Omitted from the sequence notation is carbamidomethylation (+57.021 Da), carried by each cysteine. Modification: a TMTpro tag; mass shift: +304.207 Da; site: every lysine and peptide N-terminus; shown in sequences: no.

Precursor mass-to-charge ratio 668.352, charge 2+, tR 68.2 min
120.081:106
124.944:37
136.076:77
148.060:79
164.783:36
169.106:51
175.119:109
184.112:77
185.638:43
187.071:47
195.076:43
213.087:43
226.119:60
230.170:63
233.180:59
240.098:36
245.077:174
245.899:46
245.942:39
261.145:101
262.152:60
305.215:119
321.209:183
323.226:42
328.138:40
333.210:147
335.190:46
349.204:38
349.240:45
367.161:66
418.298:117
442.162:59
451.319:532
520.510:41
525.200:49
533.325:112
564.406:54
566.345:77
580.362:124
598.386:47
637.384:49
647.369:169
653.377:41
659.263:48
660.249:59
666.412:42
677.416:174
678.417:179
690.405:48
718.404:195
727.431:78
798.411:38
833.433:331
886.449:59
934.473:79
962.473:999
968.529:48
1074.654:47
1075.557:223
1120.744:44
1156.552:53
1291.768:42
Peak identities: y1 148.060 | y2 261.145 | b1 418.298 | b2 533.325 | b3 647.369 | b4 718.404 | b5 833.433 | b6 962.473 | b7 1075.557 | a4 690.405 | a6 934.473 | whole tag 305.215
Putative peptide: IDNADELLE (confidence 99%)
PTMs: only the fixed ones | Elemental formula: C51[13C]7H95N11[15N]2O22 | Intensity explained: 40% | Residues the ladder does not order: none

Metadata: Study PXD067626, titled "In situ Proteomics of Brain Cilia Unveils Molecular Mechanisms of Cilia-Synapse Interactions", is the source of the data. Sampled organism(s): Mus musculus. Sample details: extract: streptavidin-enriched biotinylated proteins; fraction: fraction 1. Peptides were generated by digestion with trypsin. Precursors were fragmented using HCD.